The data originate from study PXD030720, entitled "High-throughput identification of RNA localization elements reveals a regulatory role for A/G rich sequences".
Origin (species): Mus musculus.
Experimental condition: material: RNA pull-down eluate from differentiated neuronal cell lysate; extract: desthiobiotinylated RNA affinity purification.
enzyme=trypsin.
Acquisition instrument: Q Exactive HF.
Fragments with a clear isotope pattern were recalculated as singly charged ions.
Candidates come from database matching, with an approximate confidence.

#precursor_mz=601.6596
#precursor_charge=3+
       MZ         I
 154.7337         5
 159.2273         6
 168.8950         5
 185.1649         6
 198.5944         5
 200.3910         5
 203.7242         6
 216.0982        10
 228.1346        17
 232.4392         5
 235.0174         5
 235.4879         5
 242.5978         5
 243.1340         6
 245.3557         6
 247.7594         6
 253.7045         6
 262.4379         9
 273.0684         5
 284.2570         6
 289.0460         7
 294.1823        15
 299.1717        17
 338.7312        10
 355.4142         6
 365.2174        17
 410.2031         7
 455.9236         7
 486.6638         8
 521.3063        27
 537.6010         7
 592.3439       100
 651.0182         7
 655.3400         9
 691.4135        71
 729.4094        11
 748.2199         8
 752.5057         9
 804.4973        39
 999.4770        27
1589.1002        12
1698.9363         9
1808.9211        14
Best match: VQGGALEESQLVAGVAFK - highly likely, 90%
Modifications: none; Molecular formula: C80H131N21O26; Calculated mass: 1801.9574 Da; Error: -0.2 ppm; Share of listed intensity explained: 62%; Cleavages seen: 8 of 17; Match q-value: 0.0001; Source protein: T-complex protein 1 subunit eta (Cct7, P80313); Residues: 200-217; Organism: Mus musculus; Measured neutral mass: 1801.957 Da; Residues whose order the peaks leave open: V1-Q2, G3-E7, E8-Q10, G14-V15, F17-K18
Peak identities: y2+ (294.18); y3+ (365.22); y5+ (521.31); y6+ (592.34); y7+ (691.41); y8+ (804.50); b2+ (228.13); b7+ (655.34); b10+ (999.48); int. SQ (216.10); int. LE (243.13); int. GGAL (299.17)